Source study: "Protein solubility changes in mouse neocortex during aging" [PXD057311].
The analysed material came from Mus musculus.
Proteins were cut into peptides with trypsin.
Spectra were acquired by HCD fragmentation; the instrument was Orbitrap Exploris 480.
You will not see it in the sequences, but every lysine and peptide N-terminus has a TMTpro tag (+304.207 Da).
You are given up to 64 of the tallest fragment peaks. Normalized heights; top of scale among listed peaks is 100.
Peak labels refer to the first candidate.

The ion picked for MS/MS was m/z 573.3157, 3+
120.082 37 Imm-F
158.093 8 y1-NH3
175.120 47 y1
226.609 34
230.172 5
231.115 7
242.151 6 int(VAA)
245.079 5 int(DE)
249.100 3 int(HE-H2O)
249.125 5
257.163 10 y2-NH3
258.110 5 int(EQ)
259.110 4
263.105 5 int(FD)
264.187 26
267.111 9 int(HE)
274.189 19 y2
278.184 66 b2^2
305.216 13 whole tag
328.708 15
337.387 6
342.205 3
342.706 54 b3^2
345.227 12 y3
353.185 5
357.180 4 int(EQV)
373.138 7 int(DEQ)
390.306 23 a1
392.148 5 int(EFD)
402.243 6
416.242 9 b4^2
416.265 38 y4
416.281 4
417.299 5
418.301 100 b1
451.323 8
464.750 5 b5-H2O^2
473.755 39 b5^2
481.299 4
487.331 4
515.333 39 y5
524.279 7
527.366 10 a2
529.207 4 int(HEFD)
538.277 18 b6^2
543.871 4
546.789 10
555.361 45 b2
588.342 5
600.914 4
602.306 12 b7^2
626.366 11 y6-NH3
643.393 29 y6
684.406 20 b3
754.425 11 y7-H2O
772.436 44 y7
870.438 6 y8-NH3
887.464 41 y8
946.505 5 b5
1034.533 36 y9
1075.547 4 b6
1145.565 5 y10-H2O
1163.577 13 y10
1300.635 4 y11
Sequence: LHEFDEQVAAVR (99%)
Modifications: only the fixed ones; Molecular formula: C70[13C]7H121N19[15N]2O23; Theoretical neutral mass: 1716.9120 Da; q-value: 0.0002; Precursor neutral mass: 1716.925 Da